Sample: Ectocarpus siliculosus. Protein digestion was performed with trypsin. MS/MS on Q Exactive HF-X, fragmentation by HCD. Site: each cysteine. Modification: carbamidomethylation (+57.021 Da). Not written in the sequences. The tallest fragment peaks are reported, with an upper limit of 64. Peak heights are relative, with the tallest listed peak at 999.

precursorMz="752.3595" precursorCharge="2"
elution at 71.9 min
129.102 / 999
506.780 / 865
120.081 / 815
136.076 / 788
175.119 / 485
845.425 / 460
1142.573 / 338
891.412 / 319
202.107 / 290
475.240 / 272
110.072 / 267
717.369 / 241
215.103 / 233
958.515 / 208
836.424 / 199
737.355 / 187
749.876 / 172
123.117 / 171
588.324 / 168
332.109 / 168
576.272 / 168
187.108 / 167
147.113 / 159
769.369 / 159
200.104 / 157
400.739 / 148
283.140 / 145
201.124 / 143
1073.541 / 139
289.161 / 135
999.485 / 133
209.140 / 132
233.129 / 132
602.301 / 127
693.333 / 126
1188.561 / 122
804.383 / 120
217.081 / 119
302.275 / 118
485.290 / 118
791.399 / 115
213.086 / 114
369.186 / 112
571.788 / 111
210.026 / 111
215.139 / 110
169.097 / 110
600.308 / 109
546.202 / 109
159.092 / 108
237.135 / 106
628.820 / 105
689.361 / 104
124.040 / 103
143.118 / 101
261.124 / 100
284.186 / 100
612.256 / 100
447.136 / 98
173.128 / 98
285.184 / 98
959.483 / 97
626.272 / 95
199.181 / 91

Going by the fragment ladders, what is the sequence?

The precursor's neutral mass is 1502.704 Da, given m/z 752.3595 and charge 2+.

The y series is read from the C-terminus and starts from water plus a proton (19.018):
y1 175.119: +156.101 = R
y2 289.161: +114.042 = N
y3 475.240: +186.079 = W
y4 588.324: +113.084 = L/I
y5 717.369: +129.045 = E
y6 845.425: +128.056 = Q
y7 958.515: +113.090 = L/I
y8 1073.541: +115.026 = D
y9 1188.561: +115.020 = D
Subtracting the last y ion from MH+: 315.15 = a stretch that the mass alone does not identify

From a start of one proton (1.007), the b ions read from the N-terminal end:
b2 215.103: +214.096 = a gap that fits D + V (order open)
b? 546.202: +331.099 = a stretch that the mass alone does not identify

Given the precursor mass, the b ion at 215.103 and the y ion at 1188.561 break bonds that are 101.06 apart: T

The steps fix (214.096 Da)TDDLQELWNR, where a mass stands for residues that they leave open. L = Leu or Ile.

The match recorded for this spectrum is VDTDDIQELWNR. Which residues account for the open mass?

The gap of 214.096 is VD, calculated 214.095.
Whole peptide: calculated 1502.700 Da, measured 1502.704.

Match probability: 0.99
Fragment matches: imm. W at 159.09 | y1 at 175.12 | a2 at 187.11 | b2 at 215.10 | y2 at 289.16 | int. DTD at 332.11 | int. DTDD at 447.14 | y3 at 475.24 | b5 at 546.20 | y4 at 588.32 | y5 at 717.37 | y6 at 845.43 | y7 at 958.52 | y8 at 1073.54 | y9 at 1188.56